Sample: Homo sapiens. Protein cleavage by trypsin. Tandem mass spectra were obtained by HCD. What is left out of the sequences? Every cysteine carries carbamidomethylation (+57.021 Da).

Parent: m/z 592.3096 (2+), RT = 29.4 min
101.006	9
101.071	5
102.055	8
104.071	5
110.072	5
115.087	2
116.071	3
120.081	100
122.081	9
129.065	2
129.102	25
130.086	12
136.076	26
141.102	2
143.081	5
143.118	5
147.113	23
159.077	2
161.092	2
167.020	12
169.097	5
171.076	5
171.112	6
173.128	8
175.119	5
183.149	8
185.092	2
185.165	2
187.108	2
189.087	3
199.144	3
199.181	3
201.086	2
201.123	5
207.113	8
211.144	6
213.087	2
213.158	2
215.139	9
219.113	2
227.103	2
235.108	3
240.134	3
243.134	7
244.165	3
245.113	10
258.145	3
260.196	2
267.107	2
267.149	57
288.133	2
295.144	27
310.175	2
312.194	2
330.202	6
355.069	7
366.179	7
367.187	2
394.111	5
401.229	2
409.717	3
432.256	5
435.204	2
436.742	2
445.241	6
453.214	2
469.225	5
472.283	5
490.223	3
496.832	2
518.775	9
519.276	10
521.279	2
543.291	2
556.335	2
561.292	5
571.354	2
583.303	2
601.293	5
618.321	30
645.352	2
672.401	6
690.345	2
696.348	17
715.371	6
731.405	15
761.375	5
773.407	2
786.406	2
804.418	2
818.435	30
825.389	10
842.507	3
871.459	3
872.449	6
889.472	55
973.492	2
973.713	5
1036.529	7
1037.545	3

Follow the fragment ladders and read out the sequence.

Since the precursor at m/z 592.3096 has charge 2+, its neutral mass is 1182.605 Da.

Beginning at water plus a proton (19.018), read the y ions from the C-terminus:
y1 147.113: +128.095 = K
y3 432.256: +285.143 = a gap that may be E + R, or V + W (this step gives no order)
y4 561.292: +129.036 = E
y5 618.321: +57.029 = G
y6 731.405: +113.084 = L/I
y7 818.435: +87.030 = S
y8 889.472: +71.037 = A
y9 1036.529: +147.057 = F
Going from the last y ion to the whole peptide (MH+): 147.08 = F

b ladder, read from the N-terminal end, beginning with a proton (1.007):
b2 295.144: +294.137 = perhaps F + F
b3 366.179: +71.035 = A
b4 453.214: +87.035 = S

From these steps alone: FFASLGE{285.143}K. Any L could be I.

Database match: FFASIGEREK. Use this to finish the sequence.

The gap of 285.143 is RE, calculated 285.144.
Its calculated mass is 1182.603 Da, and the precursor gives 1182.605.

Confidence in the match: 0.99
Fragment annotation: 102.055 Imm-E; 120.081 Imm-F; 129.102 y1-H2O; 130.086 y1-NH3; 143.118 IG-CO internal; 147.113 y1; 159.077 AS internal; 171.112 IG internal; 173.128 SI-CO internal; 201.123 SI internal; 219.113 FA internal; 258.145 y2-H2O; 267.149 a2; 295.144 b2; 366.179 b3; 409.717 y7++; 432.256 y3; 435.204 b4-H2O; 445.241 y8++; 453.214 b4; 518.775 y9++; 519.276 y9++ isotope; 543.291 y4-H2O; 561.292 y4; 583.303 p-H2O++; 601.293 y5-NH3; 618.321 y5; 731.405 y6; 818.435 y7; 871.459 y8-H2O; 872.449 y8-NH3; 889.472 y8; 1036.529 y9